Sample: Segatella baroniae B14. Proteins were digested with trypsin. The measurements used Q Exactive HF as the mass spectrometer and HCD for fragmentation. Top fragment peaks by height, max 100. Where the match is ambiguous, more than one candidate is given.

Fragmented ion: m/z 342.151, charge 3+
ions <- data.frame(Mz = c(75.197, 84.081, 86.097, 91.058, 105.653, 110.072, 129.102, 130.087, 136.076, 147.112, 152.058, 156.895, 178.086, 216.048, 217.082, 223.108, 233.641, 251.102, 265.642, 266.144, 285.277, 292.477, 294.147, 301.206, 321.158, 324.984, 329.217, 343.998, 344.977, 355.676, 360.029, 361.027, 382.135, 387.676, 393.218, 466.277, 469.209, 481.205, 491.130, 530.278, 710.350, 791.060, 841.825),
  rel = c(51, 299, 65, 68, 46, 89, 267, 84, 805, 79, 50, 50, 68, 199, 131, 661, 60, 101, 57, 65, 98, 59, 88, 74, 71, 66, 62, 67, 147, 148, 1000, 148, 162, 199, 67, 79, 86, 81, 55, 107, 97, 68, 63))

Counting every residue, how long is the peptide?
The peptide has 8 residues.

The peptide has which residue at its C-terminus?
Lysine, K.

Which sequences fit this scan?
SYDEHVM(ox)K 99%

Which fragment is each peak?
K-NH3 immonium	84.08
H immonium	110.07
y1-H2O	129.10
y1-NH3	130.09
Y immonium	136.08
y1	147.11
a2	223.11
y4-CH4SO^2	233.64
b2	251.10
y4^2	265.64
y2	294.15
y5-H2O^2	321.16
y3-CH4SO	329.22
y6-CH4SO^2	355.68
int(DEH)	382.14
y6^2	387.68
y3	393.22
y4-CH4SO	466.28
y7^2	469.21
int(DEHV)	481.21
y4	530.28
y6-CH4SO	710.35

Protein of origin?
Glucokinase (glcK, D8DZL8), residues 289 to 296.